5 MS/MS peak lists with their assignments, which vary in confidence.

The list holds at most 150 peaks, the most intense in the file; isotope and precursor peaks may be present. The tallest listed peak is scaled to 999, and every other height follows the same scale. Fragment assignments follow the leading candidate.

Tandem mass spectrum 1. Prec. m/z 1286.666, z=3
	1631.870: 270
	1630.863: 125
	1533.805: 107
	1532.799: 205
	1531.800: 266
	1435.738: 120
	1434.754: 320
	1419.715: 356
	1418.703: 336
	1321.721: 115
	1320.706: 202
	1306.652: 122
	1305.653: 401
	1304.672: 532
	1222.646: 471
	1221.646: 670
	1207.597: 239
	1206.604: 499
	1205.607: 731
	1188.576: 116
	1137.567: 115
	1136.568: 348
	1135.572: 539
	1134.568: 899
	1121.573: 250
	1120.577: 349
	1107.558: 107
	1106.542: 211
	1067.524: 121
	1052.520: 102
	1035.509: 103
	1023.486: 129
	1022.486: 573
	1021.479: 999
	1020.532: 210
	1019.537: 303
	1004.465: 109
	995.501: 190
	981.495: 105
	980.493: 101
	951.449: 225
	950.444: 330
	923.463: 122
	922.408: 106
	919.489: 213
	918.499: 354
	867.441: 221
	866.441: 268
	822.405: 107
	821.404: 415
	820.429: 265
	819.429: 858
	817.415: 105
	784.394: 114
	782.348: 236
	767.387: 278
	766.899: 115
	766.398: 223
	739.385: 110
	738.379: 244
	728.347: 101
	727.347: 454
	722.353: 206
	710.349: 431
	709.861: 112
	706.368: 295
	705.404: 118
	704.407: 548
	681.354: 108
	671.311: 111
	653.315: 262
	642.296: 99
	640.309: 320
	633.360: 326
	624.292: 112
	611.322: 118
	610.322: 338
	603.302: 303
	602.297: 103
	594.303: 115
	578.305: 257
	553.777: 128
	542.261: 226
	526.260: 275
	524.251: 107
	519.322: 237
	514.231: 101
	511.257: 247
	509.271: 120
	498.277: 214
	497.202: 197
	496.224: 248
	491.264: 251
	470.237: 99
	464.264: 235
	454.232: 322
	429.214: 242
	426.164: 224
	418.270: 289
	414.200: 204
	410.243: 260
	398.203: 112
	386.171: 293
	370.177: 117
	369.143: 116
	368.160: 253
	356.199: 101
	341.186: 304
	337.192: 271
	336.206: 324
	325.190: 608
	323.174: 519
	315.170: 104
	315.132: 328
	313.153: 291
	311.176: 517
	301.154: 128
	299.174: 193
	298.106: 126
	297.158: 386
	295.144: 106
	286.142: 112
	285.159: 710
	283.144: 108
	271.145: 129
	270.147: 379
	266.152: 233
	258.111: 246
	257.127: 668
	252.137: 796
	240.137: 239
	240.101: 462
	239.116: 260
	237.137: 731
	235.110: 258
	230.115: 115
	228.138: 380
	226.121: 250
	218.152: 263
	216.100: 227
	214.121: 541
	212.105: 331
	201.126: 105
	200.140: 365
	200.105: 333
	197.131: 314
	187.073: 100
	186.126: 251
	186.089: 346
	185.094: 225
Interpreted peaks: -
Candidates: no peptide assigned

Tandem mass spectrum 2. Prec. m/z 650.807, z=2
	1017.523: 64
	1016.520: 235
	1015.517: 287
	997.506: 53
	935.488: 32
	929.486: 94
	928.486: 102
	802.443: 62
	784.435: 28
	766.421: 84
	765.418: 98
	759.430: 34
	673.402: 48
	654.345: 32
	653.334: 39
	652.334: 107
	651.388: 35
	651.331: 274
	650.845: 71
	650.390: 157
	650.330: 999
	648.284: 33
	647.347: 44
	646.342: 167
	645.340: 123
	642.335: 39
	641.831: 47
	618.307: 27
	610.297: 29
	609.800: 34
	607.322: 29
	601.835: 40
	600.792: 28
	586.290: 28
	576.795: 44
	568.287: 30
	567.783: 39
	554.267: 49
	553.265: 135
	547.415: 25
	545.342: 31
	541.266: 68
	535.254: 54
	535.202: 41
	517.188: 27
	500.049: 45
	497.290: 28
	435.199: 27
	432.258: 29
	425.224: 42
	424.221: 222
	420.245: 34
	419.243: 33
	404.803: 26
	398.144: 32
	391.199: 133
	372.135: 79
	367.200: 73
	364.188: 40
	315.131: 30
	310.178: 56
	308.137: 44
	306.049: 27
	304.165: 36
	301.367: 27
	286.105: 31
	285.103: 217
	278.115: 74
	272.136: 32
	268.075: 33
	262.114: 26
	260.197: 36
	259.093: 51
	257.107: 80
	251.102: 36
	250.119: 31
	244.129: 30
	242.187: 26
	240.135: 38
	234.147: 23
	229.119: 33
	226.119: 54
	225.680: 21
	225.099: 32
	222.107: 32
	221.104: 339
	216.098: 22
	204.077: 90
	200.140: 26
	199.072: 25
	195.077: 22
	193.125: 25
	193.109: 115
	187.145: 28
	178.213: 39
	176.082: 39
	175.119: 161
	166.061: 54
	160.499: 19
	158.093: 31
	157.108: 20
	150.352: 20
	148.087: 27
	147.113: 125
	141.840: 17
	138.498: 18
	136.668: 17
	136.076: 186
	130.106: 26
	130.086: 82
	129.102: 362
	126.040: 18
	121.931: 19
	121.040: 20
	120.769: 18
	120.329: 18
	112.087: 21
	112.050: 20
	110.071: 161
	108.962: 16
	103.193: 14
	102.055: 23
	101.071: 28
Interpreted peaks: 147.11 y1; 310.18 y2; 367.20 y3; 424.22 y4; 553.27 y5; 765.42 y7; 928.49 y8; 1015.52 y9; 576.80 y10 2+; 285.10 b2; 372.14 b3; 535.20 b4; 648.28 b5; 129.10 y1-H2O; 130.09 y1-NH3; 535.25 y5-H2O; 997.51 y9-H2O; 567.78 y10-H2O 2+; 221.10 b2-CH4SO; 308.14 b3-CH4SO; 517.19 b4-H2O; 257.11 a2; 618.31 parent-CH4SO 2+; 278.12 int(GGY); 364.19 int(SYI); 102.06 immonium E; 110.07 immonium H; 136.08 immonium Y; 130.11 y1-H2O M+1; 222.11 b2-CH4SO M+1; 286.11 b2 M+1; 425.22 y4 M+1; 554.27 y5 M+1; 568.29 y10-H2O 2+ M+1; 766.42 y7 M+1; 929.49 y8 M+1; 1016.52 y9 M+1; 1017.52 y9 M+2
Candidates:
1) M[Oxidation]HSYIVEGGYK via the M+1 peak: high

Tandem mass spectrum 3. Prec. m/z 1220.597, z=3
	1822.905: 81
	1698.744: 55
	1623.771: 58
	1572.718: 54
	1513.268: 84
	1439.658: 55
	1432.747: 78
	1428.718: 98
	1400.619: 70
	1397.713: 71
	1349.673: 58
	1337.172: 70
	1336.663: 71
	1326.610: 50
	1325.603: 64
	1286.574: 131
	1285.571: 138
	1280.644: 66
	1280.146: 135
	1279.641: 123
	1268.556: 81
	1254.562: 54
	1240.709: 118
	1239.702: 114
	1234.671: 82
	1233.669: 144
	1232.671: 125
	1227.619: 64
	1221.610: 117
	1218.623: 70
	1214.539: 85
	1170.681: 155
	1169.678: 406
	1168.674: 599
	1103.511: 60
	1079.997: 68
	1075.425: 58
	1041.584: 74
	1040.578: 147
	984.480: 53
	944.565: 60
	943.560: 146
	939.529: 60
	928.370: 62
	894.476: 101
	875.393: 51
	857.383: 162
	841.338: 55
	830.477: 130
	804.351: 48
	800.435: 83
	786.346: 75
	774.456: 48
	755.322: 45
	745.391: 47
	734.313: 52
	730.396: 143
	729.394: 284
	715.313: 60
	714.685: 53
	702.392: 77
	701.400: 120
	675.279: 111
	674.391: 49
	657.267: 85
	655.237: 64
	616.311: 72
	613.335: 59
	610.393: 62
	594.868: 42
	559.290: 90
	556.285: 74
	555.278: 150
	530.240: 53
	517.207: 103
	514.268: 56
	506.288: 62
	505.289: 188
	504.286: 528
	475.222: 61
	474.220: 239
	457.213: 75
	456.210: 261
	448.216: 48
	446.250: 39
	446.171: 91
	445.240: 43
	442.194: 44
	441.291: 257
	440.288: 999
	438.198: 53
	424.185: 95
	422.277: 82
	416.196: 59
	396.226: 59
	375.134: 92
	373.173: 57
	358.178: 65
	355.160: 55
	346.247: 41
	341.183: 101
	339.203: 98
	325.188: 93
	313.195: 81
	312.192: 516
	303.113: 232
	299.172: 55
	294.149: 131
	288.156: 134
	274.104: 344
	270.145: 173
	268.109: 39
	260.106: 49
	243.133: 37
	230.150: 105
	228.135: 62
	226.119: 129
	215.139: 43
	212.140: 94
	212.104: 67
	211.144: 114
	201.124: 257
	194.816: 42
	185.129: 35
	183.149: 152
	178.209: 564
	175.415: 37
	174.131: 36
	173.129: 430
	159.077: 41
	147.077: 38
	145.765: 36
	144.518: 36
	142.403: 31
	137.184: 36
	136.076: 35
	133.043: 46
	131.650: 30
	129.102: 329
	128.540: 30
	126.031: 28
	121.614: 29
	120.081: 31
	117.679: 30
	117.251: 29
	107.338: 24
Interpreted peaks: -
Candidates: unidentified

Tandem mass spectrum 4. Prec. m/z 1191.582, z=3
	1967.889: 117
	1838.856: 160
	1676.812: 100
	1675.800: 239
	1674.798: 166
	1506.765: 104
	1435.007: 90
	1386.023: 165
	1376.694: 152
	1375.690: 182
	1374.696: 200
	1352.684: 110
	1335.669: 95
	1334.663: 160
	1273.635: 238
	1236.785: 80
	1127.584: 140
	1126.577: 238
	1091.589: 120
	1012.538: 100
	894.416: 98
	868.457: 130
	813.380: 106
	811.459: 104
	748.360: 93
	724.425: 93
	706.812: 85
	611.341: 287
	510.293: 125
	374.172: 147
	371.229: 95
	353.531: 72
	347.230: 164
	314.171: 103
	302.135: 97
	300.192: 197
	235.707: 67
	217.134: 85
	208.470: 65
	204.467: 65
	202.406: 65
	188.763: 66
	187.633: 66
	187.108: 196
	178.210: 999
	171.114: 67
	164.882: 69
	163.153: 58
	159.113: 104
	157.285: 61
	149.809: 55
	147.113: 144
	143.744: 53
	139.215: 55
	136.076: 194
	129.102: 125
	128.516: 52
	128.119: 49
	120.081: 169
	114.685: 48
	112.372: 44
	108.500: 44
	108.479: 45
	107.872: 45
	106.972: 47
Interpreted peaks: -
Candidates: unknown

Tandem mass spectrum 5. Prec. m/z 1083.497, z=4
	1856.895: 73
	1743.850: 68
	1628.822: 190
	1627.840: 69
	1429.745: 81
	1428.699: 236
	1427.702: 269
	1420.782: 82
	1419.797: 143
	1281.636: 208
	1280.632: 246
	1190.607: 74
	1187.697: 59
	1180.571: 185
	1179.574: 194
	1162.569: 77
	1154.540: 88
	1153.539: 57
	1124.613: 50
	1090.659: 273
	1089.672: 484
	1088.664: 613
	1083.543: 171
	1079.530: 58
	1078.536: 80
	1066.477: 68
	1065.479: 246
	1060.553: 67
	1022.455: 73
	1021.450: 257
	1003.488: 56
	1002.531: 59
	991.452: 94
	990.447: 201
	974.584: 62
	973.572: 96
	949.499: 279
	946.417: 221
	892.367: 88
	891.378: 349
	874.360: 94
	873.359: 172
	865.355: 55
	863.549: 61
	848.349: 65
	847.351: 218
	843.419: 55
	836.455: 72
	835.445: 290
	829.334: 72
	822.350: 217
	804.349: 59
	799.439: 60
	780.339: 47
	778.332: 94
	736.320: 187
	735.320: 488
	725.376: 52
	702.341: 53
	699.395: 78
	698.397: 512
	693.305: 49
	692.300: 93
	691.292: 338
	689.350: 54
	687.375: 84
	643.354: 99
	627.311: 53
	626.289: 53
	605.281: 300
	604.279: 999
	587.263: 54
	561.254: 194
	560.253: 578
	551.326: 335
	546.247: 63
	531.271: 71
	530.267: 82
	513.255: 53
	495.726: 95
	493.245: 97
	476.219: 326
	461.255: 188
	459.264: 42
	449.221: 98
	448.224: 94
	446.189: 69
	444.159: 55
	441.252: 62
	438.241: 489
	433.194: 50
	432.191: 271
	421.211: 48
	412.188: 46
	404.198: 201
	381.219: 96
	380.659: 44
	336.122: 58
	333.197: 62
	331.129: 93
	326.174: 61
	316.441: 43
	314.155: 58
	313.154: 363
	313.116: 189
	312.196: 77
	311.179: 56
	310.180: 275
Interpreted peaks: -
Candidates: no reliable match

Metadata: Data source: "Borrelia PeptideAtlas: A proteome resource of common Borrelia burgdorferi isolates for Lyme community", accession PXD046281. Sample from Borreliella burgdorferi. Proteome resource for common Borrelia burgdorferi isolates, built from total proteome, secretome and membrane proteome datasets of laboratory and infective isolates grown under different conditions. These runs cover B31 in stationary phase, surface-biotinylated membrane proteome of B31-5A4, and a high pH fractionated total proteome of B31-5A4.